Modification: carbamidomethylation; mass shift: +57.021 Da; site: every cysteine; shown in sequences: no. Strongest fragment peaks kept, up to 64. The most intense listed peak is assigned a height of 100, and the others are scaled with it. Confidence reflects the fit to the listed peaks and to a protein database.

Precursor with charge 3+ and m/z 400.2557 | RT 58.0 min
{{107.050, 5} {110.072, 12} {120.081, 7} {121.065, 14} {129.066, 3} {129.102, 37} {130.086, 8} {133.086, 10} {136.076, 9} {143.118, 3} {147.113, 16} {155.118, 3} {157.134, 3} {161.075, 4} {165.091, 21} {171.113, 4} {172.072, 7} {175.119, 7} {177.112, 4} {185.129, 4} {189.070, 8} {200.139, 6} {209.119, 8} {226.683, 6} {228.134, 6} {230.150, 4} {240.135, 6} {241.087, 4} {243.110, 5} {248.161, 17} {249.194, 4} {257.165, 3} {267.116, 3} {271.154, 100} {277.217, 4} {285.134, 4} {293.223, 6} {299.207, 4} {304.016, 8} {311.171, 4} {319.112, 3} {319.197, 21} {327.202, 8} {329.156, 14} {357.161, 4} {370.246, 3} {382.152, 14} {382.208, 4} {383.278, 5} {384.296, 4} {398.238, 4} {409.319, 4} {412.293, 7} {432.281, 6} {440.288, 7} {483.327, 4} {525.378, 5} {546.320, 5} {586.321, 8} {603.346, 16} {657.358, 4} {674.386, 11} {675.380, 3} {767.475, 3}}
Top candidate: IKVALAGNIATK
Conf.: 99%
Molecular formula: C54H99N15O15
Theoretical neutral mass: 1197.7445 Da
Intensity explained: 32%
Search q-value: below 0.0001
Species: Helicobacter cinaedi
Neutral mass: 1197.745 Da
Residues the ladder does not order: I1-A4
Fragment assignments: 129.102 [y_1-H2O]; 319.197 [y_3]; 248.161 [y_2]; 603.346 [y_6]; 147.113 [y_1]; 674.386 [y_7]; 130.086 [y_1-NH3]; 586.321 [y_6-NH3]; 412.293 [b_4]; 432.281 [y_4]; 546.320 [y_5]; 525.378 [b_5]; 243.110 [int(AGN)]; 230.150 [y_2-H2O]; 657.358 [y_7-NH3]; 384.296 [a_4]; 299.207 [int(KVA)]; 767.475 [b_8]

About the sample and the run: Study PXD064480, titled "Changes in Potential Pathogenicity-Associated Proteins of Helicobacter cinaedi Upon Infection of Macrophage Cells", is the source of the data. The sample originates from Helicobacter cinaedi CCUG 18818 = ATCC BAA-847. Conditions of this sample: strain: ATCC BAA-847. Digested with trypsin. The experiment used Q Exactive HF as its mass spectrometer.